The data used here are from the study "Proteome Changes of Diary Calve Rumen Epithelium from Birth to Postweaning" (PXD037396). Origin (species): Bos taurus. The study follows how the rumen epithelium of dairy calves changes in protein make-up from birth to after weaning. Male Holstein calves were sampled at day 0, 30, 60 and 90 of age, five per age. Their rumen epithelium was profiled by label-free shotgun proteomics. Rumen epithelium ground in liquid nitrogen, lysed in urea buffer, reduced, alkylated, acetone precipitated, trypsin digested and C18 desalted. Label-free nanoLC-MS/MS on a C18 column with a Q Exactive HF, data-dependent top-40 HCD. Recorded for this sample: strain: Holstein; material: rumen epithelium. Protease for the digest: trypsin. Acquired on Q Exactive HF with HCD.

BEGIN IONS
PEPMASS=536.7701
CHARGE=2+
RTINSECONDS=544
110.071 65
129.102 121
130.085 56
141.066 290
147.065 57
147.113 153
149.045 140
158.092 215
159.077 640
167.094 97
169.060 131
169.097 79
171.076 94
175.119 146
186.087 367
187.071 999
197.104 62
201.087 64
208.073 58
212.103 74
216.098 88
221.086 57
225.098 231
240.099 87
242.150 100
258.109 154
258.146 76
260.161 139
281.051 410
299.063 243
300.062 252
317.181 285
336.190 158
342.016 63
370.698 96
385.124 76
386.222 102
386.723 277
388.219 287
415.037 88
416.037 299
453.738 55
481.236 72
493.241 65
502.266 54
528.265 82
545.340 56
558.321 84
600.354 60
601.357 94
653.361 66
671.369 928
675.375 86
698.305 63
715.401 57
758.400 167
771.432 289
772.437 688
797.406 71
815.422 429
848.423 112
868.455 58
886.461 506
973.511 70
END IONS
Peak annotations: 129.102 y1-H2O; 130.085 y1-NH3; 147.113 y1; 159.077 a2; 169.060 b2-H2O; 171.076 internal-P(ox)G; 187.071 b2; 201.087 internal-EA; 216.098 internal-AGS; 240.099 b3-H2O; 242.150 y2-H2O; 258.109 b3; 260.161 y2; 317.181 y3; 336.190 y7 2+; 370.698 y8-H2O 2+; 388.219 y4; 558.321 y6; 671.369 y7; 758.400 y8; 797.406 y9-H2O; 815.422 y9; 868.455 y10-H2O; 886.461 y10
Best hit: GEAGSP(ox)GIAGP(ox)K
P(correct): 90%
Mods: oxidation on P6 and oxidation on P11 | Calculated monoisotopic mass: 1071.5197 Da | Precursor error: +5.6 ppm | Intensity explained: 50% | From protein: Collagen alpha-1(III) chain (COL3A1, P04258) | Residues: 294-305 | Organism: Bos taurus | Neutral mass: 1071.526 Da